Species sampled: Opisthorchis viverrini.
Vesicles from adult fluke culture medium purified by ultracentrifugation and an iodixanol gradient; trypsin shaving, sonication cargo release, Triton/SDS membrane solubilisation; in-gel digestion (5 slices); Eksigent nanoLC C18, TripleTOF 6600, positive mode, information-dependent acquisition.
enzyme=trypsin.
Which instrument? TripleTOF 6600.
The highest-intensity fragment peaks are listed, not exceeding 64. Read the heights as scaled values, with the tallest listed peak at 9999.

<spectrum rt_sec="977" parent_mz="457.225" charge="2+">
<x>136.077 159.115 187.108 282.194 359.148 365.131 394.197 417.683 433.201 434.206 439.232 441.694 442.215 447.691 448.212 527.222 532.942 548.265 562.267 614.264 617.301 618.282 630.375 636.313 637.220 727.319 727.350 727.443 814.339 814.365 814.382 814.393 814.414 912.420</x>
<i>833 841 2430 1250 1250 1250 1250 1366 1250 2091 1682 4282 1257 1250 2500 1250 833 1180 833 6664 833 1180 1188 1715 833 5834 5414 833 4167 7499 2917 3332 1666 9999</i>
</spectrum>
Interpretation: VSLSC[+57.0215]GYK (secure, 98%)
Formula: C39H64N10O13S
Matched intensity: 23%
Bonds covered: 3 of 7
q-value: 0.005
Order taken from the database: S4-K8
Fragment matches: {"imm. Y": 136.077, "a2": 159.115, "b2": 187.108, "y5": 614.264, "y6": 727.350, "y7": 814.382}